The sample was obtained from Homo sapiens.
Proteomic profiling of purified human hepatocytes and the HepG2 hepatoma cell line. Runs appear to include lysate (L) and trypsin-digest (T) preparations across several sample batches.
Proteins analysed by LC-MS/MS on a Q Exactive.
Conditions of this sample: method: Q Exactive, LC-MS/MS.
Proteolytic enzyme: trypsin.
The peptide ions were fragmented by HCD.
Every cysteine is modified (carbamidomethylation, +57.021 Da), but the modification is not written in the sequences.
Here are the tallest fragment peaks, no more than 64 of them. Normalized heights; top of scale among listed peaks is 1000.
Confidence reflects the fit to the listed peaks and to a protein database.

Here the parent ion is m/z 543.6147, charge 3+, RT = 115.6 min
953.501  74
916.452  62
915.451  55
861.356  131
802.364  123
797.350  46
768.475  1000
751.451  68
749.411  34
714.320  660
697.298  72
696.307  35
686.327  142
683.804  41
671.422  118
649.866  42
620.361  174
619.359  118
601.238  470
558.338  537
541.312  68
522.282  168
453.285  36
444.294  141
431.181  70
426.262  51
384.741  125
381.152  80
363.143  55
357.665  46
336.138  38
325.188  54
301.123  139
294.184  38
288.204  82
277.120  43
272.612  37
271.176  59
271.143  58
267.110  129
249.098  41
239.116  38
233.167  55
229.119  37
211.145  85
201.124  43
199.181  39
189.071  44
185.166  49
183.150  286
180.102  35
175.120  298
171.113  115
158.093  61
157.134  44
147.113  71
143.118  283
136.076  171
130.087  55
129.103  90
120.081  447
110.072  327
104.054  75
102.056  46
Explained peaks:
175.12  y1
288.20  y2
444.29  y4
558.34  y5
671.42  y6
768.48  y7
384.74  y7^2
267.11  b2
381.15  b3
272.61  b4^2
601.24  b5
301.12  b5^2
714.32  b6
357.67  b6^2
861.36  b7
431.18  b7^2
158.09  y1-NH3
271.18  y2-NH3
541.31  y5-NH3
751.45  y7-NH3
249.10  b2-H2O
363.14  b3-H2O
696.31  b6-H2O
697.30  b6-NH3
239.12  a2
686.33  a6
522.28  precursor-CH4SO^3
143.12  internal GL-CO
171.11  internal GL
183.15  internal PL-CO
211.15  internal PL
271.14  internal NGV
325.19  internal PLN
102.06  immonium E
104.05  immonium M
110.07  immonium H
136.08  immonium Y
Candidate peptides: {"HENYGLM(ox)PLNGVLR": 0.99}
PTMs: oxidation on M7 | Chemical formula: C71H113N21O21S | Calculated monoisotopic mass: 1627.8141 Da | Bonds covered: 11 of 13 | Stretches of unproven order: H1-E2, G11-V12